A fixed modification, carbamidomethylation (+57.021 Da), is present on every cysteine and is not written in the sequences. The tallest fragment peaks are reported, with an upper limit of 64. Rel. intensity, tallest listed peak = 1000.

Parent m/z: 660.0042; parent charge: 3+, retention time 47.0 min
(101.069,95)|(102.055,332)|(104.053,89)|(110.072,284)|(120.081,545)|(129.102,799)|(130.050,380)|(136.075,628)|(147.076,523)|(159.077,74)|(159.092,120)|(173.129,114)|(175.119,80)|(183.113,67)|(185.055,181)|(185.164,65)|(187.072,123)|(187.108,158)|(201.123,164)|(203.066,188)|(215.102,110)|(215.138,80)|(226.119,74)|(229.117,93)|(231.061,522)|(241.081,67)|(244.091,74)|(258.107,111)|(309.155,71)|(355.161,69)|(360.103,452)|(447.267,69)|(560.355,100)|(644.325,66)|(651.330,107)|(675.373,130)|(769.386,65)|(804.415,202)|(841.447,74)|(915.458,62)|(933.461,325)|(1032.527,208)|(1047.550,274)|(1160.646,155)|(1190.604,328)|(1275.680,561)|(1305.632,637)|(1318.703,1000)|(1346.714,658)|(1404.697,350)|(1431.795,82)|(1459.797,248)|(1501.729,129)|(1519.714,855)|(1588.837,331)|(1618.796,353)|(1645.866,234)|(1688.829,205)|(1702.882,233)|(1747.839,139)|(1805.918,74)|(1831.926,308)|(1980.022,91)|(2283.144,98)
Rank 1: IQVRLGEHNIDALEGGEQ (high)
Elemental formula: C83H136N26O30
Precursor error: -0.4 ppm
Matched intensity: 30%
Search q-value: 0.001
Source protein: trypsin (Prss3b, Q9CPN9)
Residues: 70-87
Taxon: Mus musculus
Neutral mass: 1976.991 Da
Order not shown by the fragments: I1-I10
Peak labels:
(101.069,95) immonium Q|(102.055,332) immonium E|(104.053,89) n/a|(110.072,284) immonium H|(120.081,545) n/a|(129.102,799) n/a|(130.050,380) y1-NH3|(136.075,628) n/a|(147.076,523) y1|(159.077,74) n/a|(159.092,120) n/a|(173.129,114) n/a|(175.119,80) n/a|(183.113,67) n/a|(185.055,181) n/a|(185.164,65) n/a|(187.072,123) n/a|(187.108,158) n/a|(201.123,164) n/a|(203.066,188) n/a|(215.102,110) n/a|(215.138,80) n/a|(226.119,74) n/a|(229.117,93) n/a|(231.061,522) n/a|(241.081,67) n/a|(244.091,74) int(EGG)|(258.107,111) y2-H2O|(309.155,71) n/a|(355.161,69) n/a|(360.103,452) n/a|(447.267,69) n/a|(560.355,100) n/a|(644.325,66) n/a|(651.330,107) n/a|(675.373,130) n/a|(769.386,65) n/a|(804.415,202) n/a|(841.447,74) n/a|(915.458,62) n/a|(933.461,325) n/a|(1032.527,208) n/a|(1047.550,274) n/a|(1160.646,155) b10|(1190.604,328) n/a|(1275.680,561) b11|(1305.632,637) n/a|(1318.703,1000) n/a|(1346.714,658) b12|(1404.697,350) n/a|(1431.795,82) a13|(1459.797,248) b13|(1501.729,129) n/a|(1519.714,855) n/a|(1588.837,331) b14|(1618.796,353) n/a|(1645.866,234) b15|(1688.829,205) n/a|(1702.882,233) b16|(1747.839,139) n/a|(1805.918,74) n/a|(1831.926,308) b17|(1980.022,91) n/a|(2283.144,98) n/a

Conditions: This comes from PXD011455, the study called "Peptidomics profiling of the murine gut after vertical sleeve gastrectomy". Biological source: Mus musculus. No protease digestion was performed before the peptides were measured. For these measurements the instrument was Q Exactive.